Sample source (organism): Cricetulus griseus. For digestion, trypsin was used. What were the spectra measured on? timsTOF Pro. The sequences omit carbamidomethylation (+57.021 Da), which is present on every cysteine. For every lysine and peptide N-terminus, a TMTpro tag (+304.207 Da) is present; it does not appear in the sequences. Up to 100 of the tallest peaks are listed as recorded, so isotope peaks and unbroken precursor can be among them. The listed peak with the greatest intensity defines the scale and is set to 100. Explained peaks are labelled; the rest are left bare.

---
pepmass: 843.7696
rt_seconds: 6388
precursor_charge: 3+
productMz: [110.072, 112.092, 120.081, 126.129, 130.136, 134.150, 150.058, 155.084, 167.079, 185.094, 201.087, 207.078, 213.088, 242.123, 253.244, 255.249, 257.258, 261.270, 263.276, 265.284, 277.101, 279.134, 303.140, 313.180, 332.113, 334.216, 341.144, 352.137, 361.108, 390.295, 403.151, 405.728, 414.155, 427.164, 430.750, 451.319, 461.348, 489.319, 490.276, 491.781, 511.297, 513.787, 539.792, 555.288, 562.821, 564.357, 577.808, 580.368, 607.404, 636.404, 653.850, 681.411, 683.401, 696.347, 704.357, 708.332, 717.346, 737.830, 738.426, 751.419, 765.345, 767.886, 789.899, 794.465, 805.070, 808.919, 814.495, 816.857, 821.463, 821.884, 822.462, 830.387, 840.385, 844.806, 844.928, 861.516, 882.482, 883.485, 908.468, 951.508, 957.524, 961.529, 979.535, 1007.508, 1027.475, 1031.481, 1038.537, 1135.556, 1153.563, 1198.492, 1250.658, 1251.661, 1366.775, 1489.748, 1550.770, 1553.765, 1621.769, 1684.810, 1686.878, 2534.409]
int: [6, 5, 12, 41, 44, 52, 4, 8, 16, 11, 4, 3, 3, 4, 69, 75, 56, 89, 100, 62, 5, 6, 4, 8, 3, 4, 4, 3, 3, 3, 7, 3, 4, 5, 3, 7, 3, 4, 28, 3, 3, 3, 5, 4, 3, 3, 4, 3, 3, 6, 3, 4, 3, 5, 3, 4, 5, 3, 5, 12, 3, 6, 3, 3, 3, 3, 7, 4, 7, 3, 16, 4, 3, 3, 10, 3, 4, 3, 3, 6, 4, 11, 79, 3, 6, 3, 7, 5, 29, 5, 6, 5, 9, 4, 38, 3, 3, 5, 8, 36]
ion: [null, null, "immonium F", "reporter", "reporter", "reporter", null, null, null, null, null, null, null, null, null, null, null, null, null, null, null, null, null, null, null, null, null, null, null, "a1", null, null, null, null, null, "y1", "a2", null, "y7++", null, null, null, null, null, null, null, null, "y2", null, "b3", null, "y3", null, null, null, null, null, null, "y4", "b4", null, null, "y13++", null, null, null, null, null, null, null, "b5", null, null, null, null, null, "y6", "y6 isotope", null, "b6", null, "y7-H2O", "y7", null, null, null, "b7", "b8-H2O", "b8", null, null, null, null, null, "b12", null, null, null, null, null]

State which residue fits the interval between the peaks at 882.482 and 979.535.
The residue mass of proline (P) is 97.053, which matches the gap of 97.053.

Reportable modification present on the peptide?
Negative.

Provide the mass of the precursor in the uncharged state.
2528.287 Da, which is the difference m/z − 1.00728 multiplied by 3.

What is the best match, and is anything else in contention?
IAFDAESDPSNVPGSGTEK
Estimated confidence: very strong, 99%

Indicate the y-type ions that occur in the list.
y1, y2, y3, y4, y6, y7 and y13.

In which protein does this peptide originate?
Engulfment and cell motility 2 (Elmo2, A0A8C2LIT4), residues 334 to 352.

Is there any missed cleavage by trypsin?
No, none.

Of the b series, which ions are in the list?
b3, b4, b5, b6, b7, b8 and b12.